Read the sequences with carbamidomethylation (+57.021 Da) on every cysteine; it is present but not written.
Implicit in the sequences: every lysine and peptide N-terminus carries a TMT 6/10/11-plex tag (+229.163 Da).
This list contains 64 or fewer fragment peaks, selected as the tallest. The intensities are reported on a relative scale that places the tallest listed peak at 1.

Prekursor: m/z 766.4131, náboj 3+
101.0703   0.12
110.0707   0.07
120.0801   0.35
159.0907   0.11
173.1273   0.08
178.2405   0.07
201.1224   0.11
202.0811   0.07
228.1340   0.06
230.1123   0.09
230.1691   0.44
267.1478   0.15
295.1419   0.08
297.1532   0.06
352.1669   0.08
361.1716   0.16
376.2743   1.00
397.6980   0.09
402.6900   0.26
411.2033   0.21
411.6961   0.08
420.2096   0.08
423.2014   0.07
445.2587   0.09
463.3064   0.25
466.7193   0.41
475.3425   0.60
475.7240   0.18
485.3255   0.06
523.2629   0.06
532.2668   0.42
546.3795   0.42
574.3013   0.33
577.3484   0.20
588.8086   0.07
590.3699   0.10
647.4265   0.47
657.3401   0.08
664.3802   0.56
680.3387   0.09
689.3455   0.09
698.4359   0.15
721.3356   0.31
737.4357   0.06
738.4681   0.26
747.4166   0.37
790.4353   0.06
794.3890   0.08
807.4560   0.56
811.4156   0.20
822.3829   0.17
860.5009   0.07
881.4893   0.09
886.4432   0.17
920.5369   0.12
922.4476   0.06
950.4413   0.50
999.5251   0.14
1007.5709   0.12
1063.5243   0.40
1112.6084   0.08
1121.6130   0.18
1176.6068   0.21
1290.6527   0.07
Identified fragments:
  376.2743 y1
  475.3425 y2
  546.3795 y3
  647.4265 y4
  807.4560 y5
  920.5369 y6
  1007.5709 y7
  1121.6130 y8
  445.2587 b3
  574.3013 b4
  721.3356 b5
  822.3829 b6
  950.4413 b7
  1063.5243 b8
  1176.6068 b9
  1290.6527 b10
  790.4353 y5-17
  657.3401 b5-64
  886.4432 b7-64
  999.5251 b8-64
  1112.6084 b9-64
  794.3890 a6
  922.4476 a7
  173.1273 internal SL-28
  201.1224 internal SL
  202.0811 internal NS
  228.1340 internal LN
  230.1123 internal TQ
  101.0703 imm Q
  230.1691 intact tag
Possible sequences:
* GTGEM[Oxidation]TQLLNSLCTAVK, 99%
Mods: oxidation on M5
Elemental formula: C91[13C]8H171N23[15N]2O32S2
Mass error: +0.1 ppm
Intensity explained: 56%
Cleavages seen: 14 of 16
Protein: Fructose-1,6-bisphosphatase 1 (FBP1, A0ABI7WF20)
Residues: 27-43
Organism: Felis catus
Neutral mass: 2296.217 Da

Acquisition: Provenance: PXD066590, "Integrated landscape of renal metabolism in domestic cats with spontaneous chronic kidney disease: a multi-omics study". The sample was obtained from Felis catus. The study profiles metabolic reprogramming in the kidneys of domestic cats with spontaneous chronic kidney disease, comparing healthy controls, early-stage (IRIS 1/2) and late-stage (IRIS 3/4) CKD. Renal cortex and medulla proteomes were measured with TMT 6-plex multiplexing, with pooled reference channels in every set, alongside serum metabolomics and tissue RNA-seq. Sample details: material: kidney cortex. The enzyme used for digestion was trypsin. Mass spectrometer used: Orbitrap Fusion Lumos.